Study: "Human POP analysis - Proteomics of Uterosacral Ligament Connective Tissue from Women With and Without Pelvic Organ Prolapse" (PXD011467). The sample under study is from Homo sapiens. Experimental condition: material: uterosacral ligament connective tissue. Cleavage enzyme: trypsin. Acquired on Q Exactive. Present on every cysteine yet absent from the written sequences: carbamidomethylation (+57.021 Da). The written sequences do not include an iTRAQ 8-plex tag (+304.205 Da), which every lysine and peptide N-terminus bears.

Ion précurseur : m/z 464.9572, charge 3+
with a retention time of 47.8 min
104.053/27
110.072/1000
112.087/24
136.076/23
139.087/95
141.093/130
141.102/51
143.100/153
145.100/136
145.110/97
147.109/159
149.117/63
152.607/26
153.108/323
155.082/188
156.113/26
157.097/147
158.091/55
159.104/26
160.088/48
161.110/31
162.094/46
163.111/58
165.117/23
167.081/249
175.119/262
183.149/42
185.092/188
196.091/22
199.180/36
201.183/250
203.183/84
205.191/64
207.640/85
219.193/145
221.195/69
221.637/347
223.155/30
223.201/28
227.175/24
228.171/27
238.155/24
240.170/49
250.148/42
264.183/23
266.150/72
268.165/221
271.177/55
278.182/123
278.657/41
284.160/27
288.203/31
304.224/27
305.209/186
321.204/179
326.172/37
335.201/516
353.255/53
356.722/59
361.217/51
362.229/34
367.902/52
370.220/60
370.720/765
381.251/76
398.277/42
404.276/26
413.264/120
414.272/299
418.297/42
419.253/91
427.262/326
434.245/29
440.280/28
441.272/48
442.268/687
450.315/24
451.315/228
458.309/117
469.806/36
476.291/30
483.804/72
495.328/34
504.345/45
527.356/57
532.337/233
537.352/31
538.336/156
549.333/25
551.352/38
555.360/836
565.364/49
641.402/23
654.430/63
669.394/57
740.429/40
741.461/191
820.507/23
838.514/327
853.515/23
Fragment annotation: 110.072 [Imm-H]; 112.087 [Imm-R-NH3]; 158.091 [y1-NH3]; 175.119 [y1]; 221.637 [b1^2]; 266.150 [int(PSV-H2O)]; 268.165 [int(PGL)]; 271.177 [y2-NH3]; 278.182 [b2^2]; 284.160 [int(PSV)]; 288.203 [y2]; 361.217 [b4-H2O^2]; 362.229 [y7-H2O^2]; 370.220 [b4^2]; 381.251 [int(PGLL)]; 414.272 [a1]; 442.268 [b1]; 458.309 [y4]; 527.356 [a2]; 537.352 [b2-H2O]; 538.336 [y5-NH3]; 555.360 [b2]; 654.430 [y6]; 741.461 [y7]; 820.507 [b5-H2O]; 838.514 [b5]
Proposed peptide: HLPSVPGLLR (99%)
Formula: C57[13C]7H109N18[15N]O15
Mass error: -4.2 ppm
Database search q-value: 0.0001
From protein: Amine oxidase [flavin-containing] B (MAOB, P27338)
Residues: 485-494